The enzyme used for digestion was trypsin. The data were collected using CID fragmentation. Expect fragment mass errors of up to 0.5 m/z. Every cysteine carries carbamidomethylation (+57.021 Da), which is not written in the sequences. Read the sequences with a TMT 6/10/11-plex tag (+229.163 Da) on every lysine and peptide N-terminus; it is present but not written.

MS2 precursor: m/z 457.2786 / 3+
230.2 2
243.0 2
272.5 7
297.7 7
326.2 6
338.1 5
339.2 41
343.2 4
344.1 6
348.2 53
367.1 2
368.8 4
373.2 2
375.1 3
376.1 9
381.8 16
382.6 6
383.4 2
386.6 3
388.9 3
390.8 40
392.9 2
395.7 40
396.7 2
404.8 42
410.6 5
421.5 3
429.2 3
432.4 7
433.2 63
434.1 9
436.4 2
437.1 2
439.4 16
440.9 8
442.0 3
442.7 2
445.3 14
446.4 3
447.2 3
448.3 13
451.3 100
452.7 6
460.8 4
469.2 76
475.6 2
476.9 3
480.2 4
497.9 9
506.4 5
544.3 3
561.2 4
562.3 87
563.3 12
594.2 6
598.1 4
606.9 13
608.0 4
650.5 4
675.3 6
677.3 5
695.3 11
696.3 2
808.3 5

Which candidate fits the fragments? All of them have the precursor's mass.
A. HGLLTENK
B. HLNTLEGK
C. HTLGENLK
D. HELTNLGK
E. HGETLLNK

Candidate B. Matches (b and y ions) = 6 for A, 17 for B, 6 for C, 5 for D and 4 for E.

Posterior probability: 0.99
Fragment annotation:
* 451.3 = p-H2O+++
* 562.3 = y(3)
* 469.2 = b(6)++
* 433.2 = y(2)
* 348.2 = b(4)++
* 404.8 = b(5)++
* 339.2 = b(4)-H2O++ or a(1)
* 395.7 = b(5)-H2O++
* 563.3 = y(3) M+1
* 695.3 = b(4)
* 497.9 = b(7)++
* 376.1 = y(1)
* 434.1 = y(2) M+1
* 675.3 = y(4)
* 594.2 = b(3)
* 808.3 = b(5)
* 338.1 = y(4)++
* 480.2 = b(2)
* 367.1 = b(1)
* 696.3 = b(4) M+1